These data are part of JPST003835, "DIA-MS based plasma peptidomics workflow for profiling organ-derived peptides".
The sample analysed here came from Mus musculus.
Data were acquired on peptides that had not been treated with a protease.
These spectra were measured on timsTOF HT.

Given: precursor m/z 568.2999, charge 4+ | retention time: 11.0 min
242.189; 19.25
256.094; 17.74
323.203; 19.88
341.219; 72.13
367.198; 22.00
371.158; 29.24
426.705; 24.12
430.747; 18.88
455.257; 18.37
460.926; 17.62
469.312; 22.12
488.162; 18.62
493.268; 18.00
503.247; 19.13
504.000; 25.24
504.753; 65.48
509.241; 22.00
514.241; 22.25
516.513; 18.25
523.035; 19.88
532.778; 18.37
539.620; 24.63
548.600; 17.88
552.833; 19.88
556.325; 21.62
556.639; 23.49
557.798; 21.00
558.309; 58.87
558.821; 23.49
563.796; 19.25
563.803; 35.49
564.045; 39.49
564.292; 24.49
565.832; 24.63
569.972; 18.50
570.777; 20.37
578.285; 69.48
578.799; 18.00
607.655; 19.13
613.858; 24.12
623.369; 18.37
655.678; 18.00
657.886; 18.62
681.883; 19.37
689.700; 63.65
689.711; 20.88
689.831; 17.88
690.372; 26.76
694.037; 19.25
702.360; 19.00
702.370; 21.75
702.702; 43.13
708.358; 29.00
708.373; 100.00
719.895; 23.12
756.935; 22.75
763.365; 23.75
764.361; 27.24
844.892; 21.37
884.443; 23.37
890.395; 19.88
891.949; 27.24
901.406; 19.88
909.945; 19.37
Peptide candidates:
  FGTQREGNHKPGTDYLKPPK 0.99
Chemical formula: C101H156N30O30
Error: +4.5 ppm
Explained intensity: 35%
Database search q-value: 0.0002
Taxon: Mus musculus
Observed mass: 2269.170 Da
Ion assignments:
y19^3: 708.373
y3: 341.219
b10^2: 578.285
y10^2: 558.309
p-17^4: 564.045
PGTD internal: 371.158
p-17^4 13C: 564.292
b14^2: 763.365
b9^2: 514.241
y4: 469.312
b14^3: 509.241
b15^2: 844.892
y12-18^2: 681.883
p-18^4: 563.796
y7^2: 430.747
y17^3: 655.678
y12^3: 460.926